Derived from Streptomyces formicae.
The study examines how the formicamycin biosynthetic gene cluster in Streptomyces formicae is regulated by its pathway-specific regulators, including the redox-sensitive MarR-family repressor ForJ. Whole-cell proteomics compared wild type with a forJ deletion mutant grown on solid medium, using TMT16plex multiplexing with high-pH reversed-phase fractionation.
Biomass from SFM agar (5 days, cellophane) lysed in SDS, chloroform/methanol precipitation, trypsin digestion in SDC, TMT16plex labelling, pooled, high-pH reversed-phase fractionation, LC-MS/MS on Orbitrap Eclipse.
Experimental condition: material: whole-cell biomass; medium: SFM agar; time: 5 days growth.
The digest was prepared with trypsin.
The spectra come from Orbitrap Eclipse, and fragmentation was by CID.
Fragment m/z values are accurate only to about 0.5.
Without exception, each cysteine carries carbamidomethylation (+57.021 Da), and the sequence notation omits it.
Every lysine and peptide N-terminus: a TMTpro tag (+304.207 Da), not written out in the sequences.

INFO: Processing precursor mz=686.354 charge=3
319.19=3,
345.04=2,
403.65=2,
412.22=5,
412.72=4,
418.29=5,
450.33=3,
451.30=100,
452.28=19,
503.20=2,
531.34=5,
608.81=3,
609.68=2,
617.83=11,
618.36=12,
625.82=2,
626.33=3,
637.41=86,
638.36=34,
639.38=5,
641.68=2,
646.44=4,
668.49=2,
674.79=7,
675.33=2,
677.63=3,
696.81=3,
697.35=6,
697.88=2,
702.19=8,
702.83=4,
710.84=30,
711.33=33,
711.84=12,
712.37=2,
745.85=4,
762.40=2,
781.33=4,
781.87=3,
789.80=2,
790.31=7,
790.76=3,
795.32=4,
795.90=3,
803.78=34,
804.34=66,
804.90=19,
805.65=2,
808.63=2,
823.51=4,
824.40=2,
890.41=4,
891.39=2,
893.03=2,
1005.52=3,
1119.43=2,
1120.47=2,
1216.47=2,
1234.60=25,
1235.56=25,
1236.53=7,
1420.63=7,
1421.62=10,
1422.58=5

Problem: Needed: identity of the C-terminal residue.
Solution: K = lysine.

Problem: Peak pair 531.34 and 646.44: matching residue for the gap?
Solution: The difference is 115.10, which corresponds to aspartate (D), residue mass 115.03.

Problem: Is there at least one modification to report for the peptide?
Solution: No.

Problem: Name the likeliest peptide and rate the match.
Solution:
#1 IIDDEDNDWWK	0.99

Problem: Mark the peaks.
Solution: 451.30 (y1), 637.41 (y2), 319.19 (y2++), 823.51 (y3), 412.22 (y3++), 418.29 (b1), 531.34 (b2), 646.44 (b3), 890.41 (b5), 1005.52 (b6), 1234.60 (b8), 617.83 (b8++), 1420.63 (b9), 710.84 (b9++), 804.34 (b10++), 697.35 (y8-H2O++), 608.81 (b8-H2O++), 618.36 (a3), 702.19 (b9-H2O++ or b9-NH3++), 452.28 (y1 isotope), 638.36 (y2 isotope), 824.40 (y3 isotope), 891.39 (b5 isotope)